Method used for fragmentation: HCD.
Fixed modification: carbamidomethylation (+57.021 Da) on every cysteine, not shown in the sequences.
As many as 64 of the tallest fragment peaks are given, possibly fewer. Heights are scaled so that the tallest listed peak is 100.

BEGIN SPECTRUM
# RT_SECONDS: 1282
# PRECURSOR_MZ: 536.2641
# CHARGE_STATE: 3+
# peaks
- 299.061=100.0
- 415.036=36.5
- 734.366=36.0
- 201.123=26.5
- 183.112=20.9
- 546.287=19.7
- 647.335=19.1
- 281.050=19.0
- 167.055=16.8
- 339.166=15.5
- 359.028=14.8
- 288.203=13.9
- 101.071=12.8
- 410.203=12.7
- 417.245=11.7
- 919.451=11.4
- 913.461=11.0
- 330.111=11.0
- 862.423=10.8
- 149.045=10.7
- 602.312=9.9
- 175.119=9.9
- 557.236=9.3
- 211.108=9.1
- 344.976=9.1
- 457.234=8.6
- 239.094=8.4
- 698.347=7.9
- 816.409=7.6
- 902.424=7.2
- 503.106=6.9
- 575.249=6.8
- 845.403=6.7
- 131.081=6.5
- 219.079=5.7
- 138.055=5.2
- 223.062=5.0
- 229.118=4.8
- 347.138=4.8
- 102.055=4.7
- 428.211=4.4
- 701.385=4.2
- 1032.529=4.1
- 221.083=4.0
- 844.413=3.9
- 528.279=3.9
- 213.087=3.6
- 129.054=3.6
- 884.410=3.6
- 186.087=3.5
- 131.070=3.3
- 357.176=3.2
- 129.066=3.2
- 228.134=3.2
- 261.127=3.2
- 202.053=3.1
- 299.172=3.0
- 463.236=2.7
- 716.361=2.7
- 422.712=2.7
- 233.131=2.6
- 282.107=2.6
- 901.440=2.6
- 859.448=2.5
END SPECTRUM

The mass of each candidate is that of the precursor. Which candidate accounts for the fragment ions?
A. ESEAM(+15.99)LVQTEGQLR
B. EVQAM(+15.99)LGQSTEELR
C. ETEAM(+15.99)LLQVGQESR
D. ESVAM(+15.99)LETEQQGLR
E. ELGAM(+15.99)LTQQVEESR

Answer: B
How many b and y ions does each candidate match? 2 for A, 13 for B, 1 for C, 2 for D and 1 for E.

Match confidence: 99%
Peak labels:
  175.12 y1
  288.20 y2
  417.25 y3
  546.29 y4
  647.34 y5
  734.37 y6
  862.42 y7
  919.45 y8
  1032.53 y9
  229.12 b2
  357.18 b3
  428.21 b4
  575.25 b5
  528.28 y4-H2O
  716.36 y6-H2O
  844.41 y7-H2O
  845.40 y7-NH3
  422.71 y7-H2O^2
  901.44 y8-H2O
  902.42 y8-NH3
  211.11 b2-H2O
  339.17 b3-H2O
  410.20 b4-H2O
  557.24 b5-H2O
  102.06 a1
  201.12 a2
  186.09 internal GQ
  219.08 internal AM(+15.99)
  228.13 internal VQ
  233.13 internal M(+15.99)L-CO
  261.13 internal M(+15.99)L
  299.17 internal VQA
  347.14 internal QAM(+15.99)
  101.07 imm(Q)